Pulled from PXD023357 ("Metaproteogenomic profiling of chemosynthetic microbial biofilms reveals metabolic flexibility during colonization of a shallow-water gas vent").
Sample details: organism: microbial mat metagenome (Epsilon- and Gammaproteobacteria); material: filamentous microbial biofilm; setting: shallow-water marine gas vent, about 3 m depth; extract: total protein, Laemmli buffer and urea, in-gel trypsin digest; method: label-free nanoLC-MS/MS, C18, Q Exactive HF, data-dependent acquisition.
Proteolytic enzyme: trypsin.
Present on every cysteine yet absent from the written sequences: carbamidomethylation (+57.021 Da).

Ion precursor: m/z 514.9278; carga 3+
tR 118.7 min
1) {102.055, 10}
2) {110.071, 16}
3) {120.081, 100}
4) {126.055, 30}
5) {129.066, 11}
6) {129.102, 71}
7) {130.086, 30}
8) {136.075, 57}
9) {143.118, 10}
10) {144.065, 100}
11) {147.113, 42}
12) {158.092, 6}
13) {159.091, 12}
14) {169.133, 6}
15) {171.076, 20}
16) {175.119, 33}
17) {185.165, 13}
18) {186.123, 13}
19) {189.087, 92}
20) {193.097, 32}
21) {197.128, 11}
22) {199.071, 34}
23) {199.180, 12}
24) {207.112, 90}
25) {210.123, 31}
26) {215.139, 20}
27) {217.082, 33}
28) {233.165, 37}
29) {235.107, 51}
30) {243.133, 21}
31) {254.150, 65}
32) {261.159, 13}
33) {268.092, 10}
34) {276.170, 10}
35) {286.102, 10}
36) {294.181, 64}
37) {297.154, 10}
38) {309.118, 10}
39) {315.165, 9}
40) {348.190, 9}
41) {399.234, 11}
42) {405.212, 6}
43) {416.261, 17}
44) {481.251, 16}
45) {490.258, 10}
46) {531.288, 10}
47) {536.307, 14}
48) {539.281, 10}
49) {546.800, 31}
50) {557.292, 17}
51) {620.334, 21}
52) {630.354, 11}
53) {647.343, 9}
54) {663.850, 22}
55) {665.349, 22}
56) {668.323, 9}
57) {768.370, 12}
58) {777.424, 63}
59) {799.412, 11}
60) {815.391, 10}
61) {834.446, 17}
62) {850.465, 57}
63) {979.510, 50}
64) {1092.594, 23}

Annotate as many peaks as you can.
102.055 imm E; 120.081 imm F; 129.102 y1-H2O; 130.086 y1-NH3; 136.075 imm Y; 147.113 y1; 186.123 internal GK; 189.087 a2; 199.071 b2-H2O; 207.112 internal AY-CO; 215.139 internal LE-CO; 217.082 b2; 235.107 internal AY; 243.133 internal LE; 276.170 y2-H2O; 294.181 y2; 297.154 internal EGK-H2O; 315.165 internal EGK; 348.190 internal AYL; 405.212 y3-H2O; 481.251 y8-H2O++; 490.258 y8++; 536.307 y4; 546.800 y9++; 647.343 y5-H2O; 663.850 y11++; 665.349 y5; 850.465 y7; 979.510 y8; 1092.594 y9

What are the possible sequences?
DTAYLEGKELEFK
Chance of being right: 99%

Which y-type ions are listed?
y1, y2, y4, y5, y7, y8, y9 and y11.